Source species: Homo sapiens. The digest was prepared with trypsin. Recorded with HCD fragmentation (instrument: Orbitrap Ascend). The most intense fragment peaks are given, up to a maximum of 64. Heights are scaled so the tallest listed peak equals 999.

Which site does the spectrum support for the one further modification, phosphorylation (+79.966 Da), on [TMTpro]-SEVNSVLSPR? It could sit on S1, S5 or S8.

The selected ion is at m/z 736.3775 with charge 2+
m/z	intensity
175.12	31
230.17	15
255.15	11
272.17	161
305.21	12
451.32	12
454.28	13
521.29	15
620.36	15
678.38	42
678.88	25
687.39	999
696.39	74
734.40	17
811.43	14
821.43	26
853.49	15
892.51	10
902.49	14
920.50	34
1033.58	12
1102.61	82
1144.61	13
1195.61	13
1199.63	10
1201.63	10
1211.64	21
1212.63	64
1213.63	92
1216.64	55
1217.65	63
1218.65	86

The site turns out to be S8: [TMTpro]-SEVNSVLS[Phospho]PR. Ion evidence (b5 at 821.43, b6 at 920.50 and b7 at 1033.58) fits S8, not S5. The modification must be on S8, not on S1, to fit b4 at 734.40, b5 at 821.43 and b6 at 920.50.

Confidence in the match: 0.99
Peak assignments:
175.12 → y1
255.15 → y2-NH3
272.17 → y2
305.21 → tag ion
454.28 → y4-H3PO4
521.29 → b2
620.36 → b3
687.39 → precursor-H3PO4^2
734.40 → b4
821.43 → b5
853.49 → y8-H3PO4
892.51 → a6
902.49 → b6-H2O
920.50 → b6
1033.58 → b7
1102.61 → b8-H3PO4